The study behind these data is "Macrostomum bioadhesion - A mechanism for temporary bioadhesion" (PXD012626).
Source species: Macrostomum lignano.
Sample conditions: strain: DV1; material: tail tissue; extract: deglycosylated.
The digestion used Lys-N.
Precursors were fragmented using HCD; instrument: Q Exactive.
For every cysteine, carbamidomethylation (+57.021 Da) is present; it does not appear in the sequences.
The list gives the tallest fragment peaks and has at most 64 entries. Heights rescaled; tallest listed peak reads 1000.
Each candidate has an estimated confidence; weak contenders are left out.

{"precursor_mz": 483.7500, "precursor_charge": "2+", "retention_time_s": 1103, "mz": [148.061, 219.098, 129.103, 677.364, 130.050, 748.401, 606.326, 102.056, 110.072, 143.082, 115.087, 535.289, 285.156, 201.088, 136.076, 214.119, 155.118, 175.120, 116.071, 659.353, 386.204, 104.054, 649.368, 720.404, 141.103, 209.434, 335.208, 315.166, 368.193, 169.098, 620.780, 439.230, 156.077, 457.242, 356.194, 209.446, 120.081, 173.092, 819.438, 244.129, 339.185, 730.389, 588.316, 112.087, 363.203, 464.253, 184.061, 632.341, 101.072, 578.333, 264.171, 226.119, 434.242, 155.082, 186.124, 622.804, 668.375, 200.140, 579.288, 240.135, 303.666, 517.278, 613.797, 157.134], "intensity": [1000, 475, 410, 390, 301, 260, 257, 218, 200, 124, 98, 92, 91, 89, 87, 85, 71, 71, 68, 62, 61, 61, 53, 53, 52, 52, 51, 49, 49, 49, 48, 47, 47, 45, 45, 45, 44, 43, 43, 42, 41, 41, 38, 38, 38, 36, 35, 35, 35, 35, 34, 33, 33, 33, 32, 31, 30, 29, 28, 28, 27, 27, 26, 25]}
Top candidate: KYTAAAAAAE (0.99)
PTMs: none | Elemental formula: C42H67N11O15 | Intensity explained: 69% | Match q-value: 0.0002 | Protein: RRM domain-containing protein (BOX15_Mlig001018g11, A0A267GLZ9) | Location: 228-237 | Taxon: Macrostomum lignano
Matched peaks:
| m/z | ion |
|---|---|
| 102.056 | imm. E |
| 115.087 | internal AA-CO |
| 130.050 | y1-H2O |
| 136.076 | imm. Y |
| 143.082 | internal AA |
| 148.061 | y1 |
| 155.082 | internal TA-H2O |
| 173.092 | internal TA |
| 201.088 | y2-H2O |
| 214.119 | internal AAA |
| 219.098 | y2 |
| 226.119 | internal TAA-H2O |
| 244.129 | internal TAA |
| 264.171 | a2 |
| 285.156 | internal AAAA |
| 303.666 | b6^2+ |
| 315.166 | internal TAAA |
| 339.185 | b7^2+ |
| 464.253 | b4 |
| 517.278 | b5-H2O |
| 535.289 | b5 |
| 578.333 | a6 |
| 588.316 | b6-H2O |
| 606.326 | b6 |
| 649.368 | a7 |
| 659.353 | b7-H2O |
| 677.364 | b7 |
| 720.404 | a8 |
| 730.389 | b8-H2O |
| 748.401 | b8 |
| 819.438 | b9 |